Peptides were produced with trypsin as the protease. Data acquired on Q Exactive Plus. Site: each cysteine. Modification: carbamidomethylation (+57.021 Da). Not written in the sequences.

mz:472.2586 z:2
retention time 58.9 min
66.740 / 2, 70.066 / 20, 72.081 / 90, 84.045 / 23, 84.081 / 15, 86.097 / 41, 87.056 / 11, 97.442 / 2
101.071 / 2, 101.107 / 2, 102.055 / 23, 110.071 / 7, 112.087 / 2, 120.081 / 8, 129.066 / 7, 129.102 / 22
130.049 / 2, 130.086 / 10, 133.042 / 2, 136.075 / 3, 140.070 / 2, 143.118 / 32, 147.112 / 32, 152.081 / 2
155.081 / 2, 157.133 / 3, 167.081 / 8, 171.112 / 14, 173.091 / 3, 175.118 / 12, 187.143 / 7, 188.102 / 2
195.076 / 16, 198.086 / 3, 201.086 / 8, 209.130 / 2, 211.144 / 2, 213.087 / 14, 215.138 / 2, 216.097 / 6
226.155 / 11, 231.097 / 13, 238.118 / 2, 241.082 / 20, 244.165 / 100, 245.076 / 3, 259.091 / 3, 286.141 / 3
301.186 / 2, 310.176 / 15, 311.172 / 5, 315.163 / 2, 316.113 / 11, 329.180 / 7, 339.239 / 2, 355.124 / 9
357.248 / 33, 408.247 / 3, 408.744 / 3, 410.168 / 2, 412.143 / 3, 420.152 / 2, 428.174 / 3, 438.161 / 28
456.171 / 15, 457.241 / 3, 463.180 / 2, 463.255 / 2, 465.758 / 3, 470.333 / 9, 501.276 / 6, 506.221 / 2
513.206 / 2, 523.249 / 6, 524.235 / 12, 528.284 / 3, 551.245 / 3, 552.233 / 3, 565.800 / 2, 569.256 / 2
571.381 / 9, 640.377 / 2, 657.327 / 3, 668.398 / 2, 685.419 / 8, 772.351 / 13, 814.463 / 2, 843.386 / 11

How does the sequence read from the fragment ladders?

Precursor m/z 472.2586 at 2+ works out to 942.503 Da neutral mass.

y series, read from the C-terminus, starting from water plus a proton (19.018):
y1 147.112: +128.094 = K
y2 244.165: +97.053 = P
y3 357.248: +113.083 = L/I
y4 470.333: +113.085 = L/I
y5 571.381: +101.048 = T
y6 685.419: +114.038 = N
y7 814.463: +129.044 = E
Taking the last y ion from MH+ leaves 129.05 = E

The peptide assignment is EENTILPK, for which the calculated mass is 942.502 Da. Telling L from I takes more than these masses.

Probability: 0.99
Peak assignments:
immonium P: 70.066
immonium E-H2O: 84.045
immonium K-NH3: 84.081
immonium L/I: 86.097
immonium N: 87.056
immonium K: 101.107
a_1: 102.055
y_1-H2O: 129.102
y_1-NH3: 130.086
y_1: 147.112
int(TI-CO): 187.143
int(NT-CO): 188.102
int(NT-H2O): 198.086
int(LP): 211.144
int(TI): 215.138
int(NT): 216.097
y_2-H2O: 226.155
a_2: 231.097
b_2-H2O: 241.082
y_2: 244.165
b_2: 259.091
int(NTI-H2O): 311.172
int(NTI): 329.180
y_3-H2O: 339.239
b_3-H2O: 355.124
y_3: 357.248
b_4-H2O: 456.171
prec-H2O(2+): 463.255
y_4: 470.333
b_5-H2O: 569.256
y_5: 571.381
y_6-NH3: 668.398
y_6: 685.419
y_7: 814.463